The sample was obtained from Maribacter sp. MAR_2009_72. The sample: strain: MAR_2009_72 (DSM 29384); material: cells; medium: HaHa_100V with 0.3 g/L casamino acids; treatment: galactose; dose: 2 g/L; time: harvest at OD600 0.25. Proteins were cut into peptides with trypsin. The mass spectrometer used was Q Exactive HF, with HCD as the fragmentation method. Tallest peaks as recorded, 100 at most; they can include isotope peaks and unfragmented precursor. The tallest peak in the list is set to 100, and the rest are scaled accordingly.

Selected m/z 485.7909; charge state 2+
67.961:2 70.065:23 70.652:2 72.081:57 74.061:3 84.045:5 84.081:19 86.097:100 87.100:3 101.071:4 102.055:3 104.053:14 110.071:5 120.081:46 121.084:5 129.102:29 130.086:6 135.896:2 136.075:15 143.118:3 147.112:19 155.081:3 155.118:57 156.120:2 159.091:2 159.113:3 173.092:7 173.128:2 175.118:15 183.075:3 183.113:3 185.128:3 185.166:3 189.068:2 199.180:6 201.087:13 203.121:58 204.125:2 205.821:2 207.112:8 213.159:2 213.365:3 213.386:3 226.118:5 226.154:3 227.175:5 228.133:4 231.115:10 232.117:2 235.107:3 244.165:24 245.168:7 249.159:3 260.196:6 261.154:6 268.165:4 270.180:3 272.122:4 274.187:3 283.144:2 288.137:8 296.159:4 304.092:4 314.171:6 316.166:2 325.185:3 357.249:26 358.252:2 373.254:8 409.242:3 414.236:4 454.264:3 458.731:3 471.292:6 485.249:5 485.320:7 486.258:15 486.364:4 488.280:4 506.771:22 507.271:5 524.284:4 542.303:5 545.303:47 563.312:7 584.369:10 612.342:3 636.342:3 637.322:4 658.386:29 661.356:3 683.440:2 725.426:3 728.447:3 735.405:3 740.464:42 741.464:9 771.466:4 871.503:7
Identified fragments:
147.11: y1 +K
260.20: y2 +L
357.25: y3 +P
471.29: y4 +N
584.37: y5 +L
683.44: y6 +V
740.46: y7 +G
871.50: y8 +M
231.12: b2 +VM
288.14: b3 +G
129.10: y1-H2O
130.09: y1-NH3
454.26: y4-NH3
203.12: a2
185.17: internal-VL-CO
189.07: internal-MG
213.16: internal-VL
228.13: internal-LN
270.18: internal-GVL
325.19: internal-LNP
70.07: imm. P
72.08: imm. V
84.08: imm. K-NH3
86.10: imm. L/I
104.05: imm. M
87.10: imm. L/I+i
204.13: a2+i
232.12: b2+i
358.25: y3+i
741.46: y7+i
Shortlist:
1. VMGVLNPLK, probability 99%
Mods: none; Elemental formula: C44H79N11O11S; Calculated mass: 969.5681 Da; Precursor mass error: -0.9 ppm; Share of listed intensity explained: 49%; Bond coverage: 8 of 8; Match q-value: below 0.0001; Measured neutral mass: 969.567 Da